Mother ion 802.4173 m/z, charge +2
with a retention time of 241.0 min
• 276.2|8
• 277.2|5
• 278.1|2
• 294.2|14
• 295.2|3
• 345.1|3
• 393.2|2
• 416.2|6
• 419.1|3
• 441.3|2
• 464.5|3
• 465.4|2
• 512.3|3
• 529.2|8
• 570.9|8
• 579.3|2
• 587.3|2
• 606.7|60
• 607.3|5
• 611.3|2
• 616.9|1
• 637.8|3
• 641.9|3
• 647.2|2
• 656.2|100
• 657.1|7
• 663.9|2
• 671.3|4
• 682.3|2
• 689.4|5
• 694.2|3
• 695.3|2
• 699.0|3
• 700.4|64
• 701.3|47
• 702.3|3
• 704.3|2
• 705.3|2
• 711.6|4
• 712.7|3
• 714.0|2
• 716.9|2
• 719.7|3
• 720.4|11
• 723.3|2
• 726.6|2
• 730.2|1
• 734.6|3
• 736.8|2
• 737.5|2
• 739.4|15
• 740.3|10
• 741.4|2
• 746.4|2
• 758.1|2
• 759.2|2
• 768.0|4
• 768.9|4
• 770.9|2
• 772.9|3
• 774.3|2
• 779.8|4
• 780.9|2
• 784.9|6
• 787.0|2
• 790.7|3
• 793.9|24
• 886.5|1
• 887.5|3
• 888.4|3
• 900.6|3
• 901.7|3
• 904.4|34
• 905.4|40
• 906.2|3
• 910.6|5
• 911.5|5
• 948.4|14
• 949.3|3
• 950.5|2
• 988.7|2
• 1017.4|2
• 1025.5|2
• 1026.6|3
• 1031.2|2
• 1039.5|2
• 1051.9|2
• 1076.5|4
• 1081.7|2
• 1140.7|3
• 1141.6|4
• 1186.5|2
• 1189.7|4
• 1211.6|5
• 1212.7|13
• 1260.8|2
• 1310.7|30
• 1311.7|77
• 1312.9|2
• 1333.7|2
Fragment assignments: 294.2 = y(2); 393.2 = y(3); 579.3 = y(5); 904.4 = y(8); 416.2 = b(1); 700.4 = b(4); 910.6 = b(6); 1025.5 = b(7); 1140.7 = b(8); 1211.6 = b(9); 1310.7 = b(10); 276.2 = y(2)-H2O; 887.5 = y(8)-NH3
Proposed sequence: [+229.1629]-WGNIPLDDAVQF [very high, 99%]
Chemical formula: C72[13C]4H111N16[15N]O21
Calculated mass: 1602.8245 Da
Explained intensity: 22%
Bonds covered: 7 of 11
Measured neutral mass: 1602.820 Da
Stretches of unproven order: G2-I4, P5-L6, Q11-F12

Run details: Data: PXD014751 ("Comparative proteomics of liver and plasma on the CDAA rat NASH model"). Sample origin: Rattus norvegicus. Conditions of this sample: strain: Han Wistar (RjHan:WI); time: 12 weeks on diet; diet: CDAA and CSAA animals mixed in one TMT plex. The proteins had been digested by trypsin. The instrument in this experiment was Orbitrap Fusion Lumos; ions were fragmented by CID. Fragment m/z values are accurate only to about 0.5.